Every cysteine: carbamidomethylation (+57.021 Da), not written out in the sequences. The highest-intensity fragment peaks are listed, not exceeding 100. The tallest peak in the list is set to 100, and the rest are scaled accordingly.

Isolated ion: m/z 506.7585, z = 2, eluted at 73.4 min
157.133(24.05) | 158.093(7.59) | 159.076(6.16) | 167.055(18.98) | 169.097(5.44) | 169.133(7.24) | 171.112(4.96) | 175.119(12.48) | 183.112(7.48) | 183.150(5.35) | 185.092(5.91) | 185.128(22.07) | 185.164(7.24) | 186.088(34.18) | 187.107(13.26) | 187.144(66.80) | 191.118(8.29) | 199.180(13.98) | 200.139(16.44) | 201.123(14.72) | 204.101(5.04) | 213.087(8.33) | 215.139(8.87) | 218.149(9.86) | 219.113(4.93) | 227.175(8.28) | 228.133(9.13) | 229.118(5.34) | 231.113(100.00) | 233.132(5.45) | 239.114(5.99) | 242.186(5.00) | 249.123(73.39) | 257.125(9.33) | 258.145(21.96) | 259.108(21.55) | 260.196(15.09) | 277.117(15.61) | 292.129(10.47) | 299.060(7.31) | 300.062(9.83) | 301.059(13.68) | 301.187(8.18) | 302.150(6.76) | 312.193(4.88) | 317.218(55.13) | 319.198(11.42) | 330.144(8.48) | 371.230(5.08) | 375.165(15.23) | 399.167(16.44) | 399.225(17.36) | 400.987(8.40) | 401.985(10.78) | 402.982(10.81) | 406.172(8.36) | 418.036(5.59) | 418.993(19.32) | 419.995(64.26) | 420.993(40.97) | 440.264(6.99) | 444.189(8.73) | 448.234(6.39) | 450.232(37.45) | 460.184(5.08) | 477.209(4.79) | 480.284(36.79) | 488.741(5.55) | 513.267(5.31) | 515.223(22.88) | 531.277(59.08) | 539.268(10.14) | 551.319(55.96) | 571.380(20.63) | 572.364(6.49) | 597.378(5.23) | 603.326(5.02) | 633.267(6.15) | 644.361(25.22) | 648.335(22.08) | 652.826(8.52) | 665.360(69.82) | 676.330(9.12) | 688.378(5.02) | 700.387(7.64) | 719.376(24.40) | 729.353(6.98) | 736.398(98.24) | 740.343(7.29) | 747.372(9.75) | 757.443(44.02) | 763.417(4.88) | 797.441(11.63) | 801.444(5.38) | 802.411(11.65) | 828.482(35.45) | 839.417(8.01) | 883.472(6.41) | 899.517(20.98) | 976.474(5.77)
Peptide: EFANAYGLK (prob. 0.99)
Elemental formula: C47H69N11O14
Monoisotopic mass: 1011.5025 Da
Share of listed intensity explained: 32%
Bond coverage: 7 of 8
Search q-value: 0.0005
Observed mass: 1011.502 Da
Specificity: one end was not made by the enzyme
Stretches of unproven order: L8-K9
Ions assigned: y2 = 260.20, y3 = 317.22, y4 = 480.28, y5 = 551.32, y6 = 665.36, y7 = 736.40, y8 = 883.47, b2 = 277.12, y2-H2O = 242.19, y6-NH3 = 648.34, y7-NH3 = 719.38, b2-H2O = 259.11, b3-H2O = 330.14, b4-H2O = 444.19, b5-H2O = 515.22, a2 = 249.12, int(ANA) = 257.13, int(AYG) = 292.13, int(NAYG) = 406.17

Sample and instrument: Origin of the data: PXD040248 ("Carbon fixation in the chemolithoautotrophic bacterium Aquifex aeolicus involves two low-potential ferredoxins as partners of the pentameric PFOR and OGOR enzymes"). The biological source of the sample is Aquifex aeolicus. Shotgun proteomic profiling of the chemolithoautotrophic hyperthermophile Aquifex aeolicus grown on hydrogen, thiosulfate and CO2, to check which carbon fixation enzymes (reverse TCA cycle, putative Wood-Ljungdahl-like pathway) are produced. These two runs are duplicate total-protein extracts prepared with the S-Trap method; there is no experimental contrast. Experimental condition: strain: VF5; material: cells; medium: SME mineral medium with thiosulfate under H2/CO2; time: late exponential phase; extract: total protein extract (5% SDS), S-Trap digestion. Proteins were proteolysed with trypsin. MS/MS on Q Exactive, fragmentation by HCD.